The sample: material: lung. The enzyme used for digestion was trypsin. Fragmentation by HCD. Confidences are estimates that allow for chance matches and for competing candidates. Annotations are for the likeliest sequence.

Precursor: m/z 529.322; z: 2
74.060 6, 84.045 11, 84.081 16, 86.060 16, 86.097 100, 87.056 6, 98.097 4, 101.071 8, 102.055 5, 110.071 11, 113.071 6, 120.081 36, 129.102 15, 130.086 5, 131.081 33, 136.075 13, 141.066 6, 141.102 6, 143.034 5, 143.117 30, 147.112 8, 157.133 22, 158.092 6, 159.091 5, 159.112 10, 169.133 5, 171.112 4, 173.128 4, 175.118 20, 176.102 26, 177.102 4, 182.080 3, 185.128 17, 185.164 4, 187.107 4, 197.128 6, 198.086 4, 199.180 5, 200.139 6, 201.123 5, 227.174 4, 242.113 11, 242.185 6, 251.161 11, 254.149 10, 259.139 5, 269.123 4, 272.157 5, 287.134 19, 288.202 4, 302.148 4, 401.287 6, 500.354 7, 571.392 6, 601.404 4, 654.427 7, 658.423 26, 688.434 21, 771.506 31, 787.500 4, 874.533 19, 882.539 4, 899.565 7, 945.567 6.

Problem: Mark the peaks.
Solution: 86.097 (L/I immonium), 131.081 (a1), 771.506 (y7), 658.423 (y6), 175.118 (y1), 287.134 (b2), 84.045 (Q-NH3 immonium), 254.149 (internal LSA-H2O), 101.071 (Q immonium), 899.565 (y8), 500.354 (y4), 401.287 (y3), 74.060 (T immonium), 158.092 (y1-NH3), 571.392 (y5), 272.157 (internal LSA), 259.139 (a2), 882.539 (y8-NH3), 288.202 (y2), 269.123 (b2-H2O)

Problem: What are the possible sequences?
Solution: [+57.0215]-TQLSAVLLR
How sure: fairly confident, 85%